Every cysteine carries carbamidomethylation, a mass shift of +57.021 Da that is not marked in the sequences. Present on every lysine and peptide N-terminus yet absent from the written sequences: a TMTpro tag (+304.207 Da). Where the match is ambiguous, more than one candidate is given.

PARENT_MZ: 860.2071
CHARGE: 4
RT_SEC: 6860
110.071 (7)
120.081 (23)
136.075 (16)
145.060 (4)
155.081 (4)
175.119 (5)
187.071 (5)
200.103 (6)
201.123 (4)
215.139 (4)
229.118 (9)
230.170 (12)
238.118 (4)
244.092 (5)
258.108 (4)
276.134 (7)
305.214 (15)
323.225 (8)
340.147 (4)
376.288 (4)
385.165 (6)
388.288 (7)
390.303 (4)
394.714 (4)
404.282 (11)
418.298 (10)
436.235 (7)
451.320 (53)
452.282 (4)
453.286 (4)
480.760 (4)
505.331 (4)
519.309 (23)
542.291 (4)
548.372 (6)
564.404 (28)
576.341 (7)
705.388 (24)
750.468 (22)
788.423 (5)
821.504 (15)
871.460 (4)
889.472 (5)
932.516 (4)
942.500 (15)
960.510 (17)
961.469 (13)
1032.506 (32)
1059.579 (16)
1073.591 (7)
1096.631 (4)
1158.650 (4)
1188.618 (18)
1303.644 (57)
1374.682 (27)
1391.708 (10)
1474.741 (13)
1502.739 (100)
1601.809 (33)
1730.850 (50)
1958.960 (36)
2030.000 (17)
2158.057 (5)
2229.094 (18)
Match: RDPDTAIDDAQVELDAQALFQAGELK (secure)
PTMs: only the fixed ones
Intensity explained: 73%
Cleavages seen: 20 of 25
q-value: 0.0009
Species: Mus musculus
Precursor neutral mass: 3436.799 Da
Cleavage: one end was not made by the enzyme
Residues whose order the peaks leave open: R1-D2, P3-D4, L14-D15, F20-Q21, G23-E24
Peak labels: [(120.08, "immonium F"), (187.07, "int DA"), (200.10, "int AQ"), (201.12, "int ID-CO"), (229.12, "int ID"), (258.11, "int AGE"), (276.13, "int FQ"), (305.21, "whole tag"), (394.71, "b4(2+)"), (436.24, "b5-H2O(2+)"), (451.32, "y1"), (480.76, "b6(2+)"), (564.40, "y2"), (576.34, "b2"), (750.47, "y4"), (788.42, "b4"), (821.50, "y5"), (871.46, "b5-H2O"), (889.47, "b5"), (932.52, "a6"), (942.50, "b6-H2O"), (960.51, "b6"), (1059.58, "y17-NH3(2+)"), (1073.59, "b7"), (1096.63, "y7"), (1188.62, "b8"), (1303.64, "b9"), (1374.68, "b10"), (1474.74, "a11"), (1502.74, "b11"), (1601.81, "b12"), (1730.85, "b13"), (1958.96, "b15"), (2030.00, "b16"), (2158.06, "b17"), (2229.09, "b18")]

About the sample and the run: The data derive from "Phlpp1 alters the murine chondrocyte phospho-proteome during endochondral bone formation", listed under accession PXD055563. The analysed material came from Mus musculus. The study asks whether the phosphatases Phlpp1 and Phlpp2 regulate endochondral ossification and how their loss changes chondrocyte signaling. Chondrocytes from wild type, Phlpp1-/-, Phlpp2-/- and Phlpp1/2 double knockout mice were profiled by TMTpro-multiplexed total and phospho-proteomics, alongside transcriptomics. The digesting enzyme was trypsin. Instrument: Orbitrap Fusion Lumos.